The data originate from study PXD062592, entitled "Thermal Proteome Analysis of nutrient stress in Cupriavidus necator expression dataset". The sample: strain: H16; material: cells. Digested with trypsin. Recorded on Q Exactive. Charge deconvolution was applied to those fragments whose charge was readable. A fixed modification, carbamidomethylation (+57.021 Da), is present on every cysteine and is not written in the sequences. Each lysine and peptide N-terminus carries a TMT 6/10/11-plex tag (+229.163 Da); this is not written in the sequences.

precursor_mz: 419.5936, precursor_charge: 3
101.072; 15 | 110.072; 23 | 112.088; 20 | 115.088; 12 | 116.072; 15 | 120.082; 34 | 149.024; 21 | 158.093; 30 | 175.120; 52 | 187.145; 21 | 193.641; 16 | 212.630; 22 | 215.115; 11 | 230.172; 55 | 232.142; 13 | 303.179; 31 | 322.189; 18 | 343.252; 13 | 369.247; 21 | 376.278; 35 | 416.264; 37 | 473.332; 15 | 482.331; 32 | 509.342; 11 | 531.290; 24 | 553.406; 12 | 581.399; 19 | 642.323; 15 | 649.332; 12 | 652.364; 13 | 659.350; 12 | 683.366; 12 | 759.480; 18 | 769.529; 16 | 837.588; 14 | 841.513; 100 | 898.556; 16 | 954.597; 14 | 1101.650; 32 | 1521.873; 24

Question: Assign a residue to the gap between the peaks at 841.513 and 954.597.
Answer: Between the peaks lies a gap of 113.084, matching leucine or isoleucine (L/I), for which the residue mass is 113.084.

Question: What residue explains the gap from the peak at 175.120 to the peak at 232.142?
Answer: Observed difference: 57.022. Matching residue: glycine (G). Residue mass: 57.021.

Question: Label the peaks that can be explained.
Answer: 101.072 -> immonium Q | 112.088 -> immonium R-NH3 | 158.093 -> y1-NH3 | 175.120 -> y1 | 193.641 -> b1++ | 215.115 -> y2-NH3 | 230.172 -> cleaved tag | 232.142 -> y2 | 303.179 -> y3 | 416.264 -> y4 | 482.331 -> b2-NH3 | 531.290 -> y5 | 581.399 -> b3-NH3 | 642.323 -> y6-NH3 | 659.350 -> y6 | 841.513 -> b5 | 954.597 -> b6

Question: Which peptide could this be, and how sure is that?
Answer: RLVQDIAGR
Estimated confidence: near certain

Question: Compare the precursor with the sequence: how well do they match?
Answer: By calculation the m/z is 419.5927, which means an error of +2.1 ppm.

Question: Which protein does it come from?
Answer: Enoyl-CoA hydratase/carnithine racemase (H16_A0179, Q0KF90), residues 213 to 221.

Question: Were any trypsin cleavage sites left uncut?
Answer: After R1; 1 in total.

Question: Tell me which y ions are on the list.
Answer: y1, y2, y3, y4, y5 and y6.